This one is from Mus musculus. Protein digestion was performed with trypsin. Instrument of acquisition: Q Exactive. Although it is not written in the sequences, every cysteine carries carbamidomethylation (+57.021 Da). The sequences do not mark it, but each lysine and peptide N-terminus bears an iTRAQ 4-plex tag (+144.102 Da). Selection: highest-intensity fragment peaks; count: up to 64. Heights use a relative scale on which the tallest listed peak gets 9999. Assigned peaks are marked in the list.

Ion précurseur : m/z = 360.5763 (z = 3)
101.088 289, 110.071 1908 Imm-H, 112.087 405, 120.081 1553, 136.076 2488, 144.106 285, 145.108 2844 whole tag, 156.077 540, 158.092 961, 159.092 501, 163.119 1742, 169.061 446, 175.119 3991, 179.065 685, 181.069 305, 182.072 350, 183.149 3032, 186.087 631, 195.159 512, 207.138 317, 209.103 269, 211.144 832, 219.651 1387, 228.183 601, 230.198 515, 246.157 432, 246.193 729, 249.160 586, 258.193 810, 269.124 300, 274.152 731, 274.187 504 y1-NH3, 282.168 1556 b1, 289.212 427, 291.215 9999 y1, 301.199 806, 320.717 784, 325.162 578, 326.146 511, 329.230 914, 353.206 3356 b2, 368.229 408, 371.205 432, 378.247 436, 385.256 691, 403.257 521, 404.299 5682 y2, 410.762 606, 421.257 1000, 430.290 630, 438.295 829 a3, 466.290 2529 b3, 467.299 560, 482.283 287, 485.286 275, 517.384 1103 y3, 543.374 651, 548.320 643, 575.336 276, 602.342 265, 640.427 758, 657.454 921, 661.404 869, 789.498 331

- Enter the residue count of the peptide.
  It has 7 residues.

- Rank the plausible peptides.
  HAIPIIK (confidence 99%)

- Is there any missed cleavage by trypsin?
  None.